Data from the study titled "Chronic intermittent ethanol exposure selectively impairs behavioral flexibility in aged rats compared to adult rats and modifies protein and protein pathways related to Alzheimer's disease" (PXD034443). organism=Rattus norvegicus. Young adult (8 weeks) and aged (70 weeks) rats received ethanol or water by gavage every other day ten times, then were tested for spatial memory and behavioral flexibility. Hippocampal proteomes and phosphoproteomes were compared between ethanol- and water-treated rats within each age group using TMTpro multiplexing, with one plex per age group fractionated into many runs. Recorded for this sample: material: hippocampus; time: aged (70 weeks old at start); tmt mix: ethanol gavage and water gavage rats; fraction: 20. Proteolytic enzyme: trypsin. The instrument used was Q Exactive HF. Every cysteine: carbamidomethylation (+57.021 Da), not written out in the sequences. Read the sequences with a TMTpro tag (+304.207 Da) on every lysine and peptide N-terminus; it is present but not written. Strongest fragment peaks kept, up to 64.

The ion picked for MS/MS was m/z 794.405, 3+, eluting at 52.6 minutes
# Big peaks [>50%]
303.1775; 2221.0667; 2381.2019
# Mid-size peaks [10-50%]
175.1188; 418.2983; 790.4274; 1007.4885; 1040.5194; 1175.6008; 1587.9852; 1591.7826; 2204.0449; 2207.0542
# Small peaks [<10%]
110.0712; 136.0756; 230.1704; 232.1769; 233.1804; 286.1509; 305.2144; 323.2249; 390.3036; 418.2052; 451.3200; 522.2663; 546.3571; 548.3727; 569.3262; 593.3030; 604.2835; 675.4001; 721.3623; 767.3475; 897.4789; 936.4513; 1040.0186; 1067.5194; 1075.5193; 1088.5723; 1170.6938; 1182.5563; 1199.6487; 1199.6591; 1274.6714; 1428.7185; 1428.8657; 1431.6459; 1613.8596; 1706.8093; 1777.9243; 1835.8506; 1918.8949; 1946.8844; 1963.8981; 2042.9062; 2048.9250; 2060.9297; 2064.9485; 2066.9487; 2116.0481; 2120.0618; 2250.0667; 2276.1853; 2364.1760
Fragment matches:
y1: 175.1188
y2: 303.1775
y3: 418.2052
y4: 604.2835
y5: 767.3475
y6: 1199.6487
y8: 1428.7185
y9: 1591.7826
y10: 1706.8093
y11: 1835.8506
y12: 1963.8981
b1: 418.2983
b2: 546.3571
b3: 675.4001
b4: 790.4274
b7: 1182.5563
b9: 1777.9243
b11^2+: 1040.0186
y2-17: 286.1509
y12-17: 1946.8844
a1: 390.3036
precursor: 2381.2019
internal DKYW: 897.4789
immonium Y: 136.0756
tag ion: 305.2144
Interpretation: IQEDYNDKYWDQR
Chance of being right: 0.99
Mods: only the fixed ones; Chemical formula: C94[13C]14H159N23[15N]4O33; Calculated mass: 2380.1945 Da; Bond coverage: 11 of 12; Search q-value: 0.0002; Order not fixed by the main ion series: N6-D7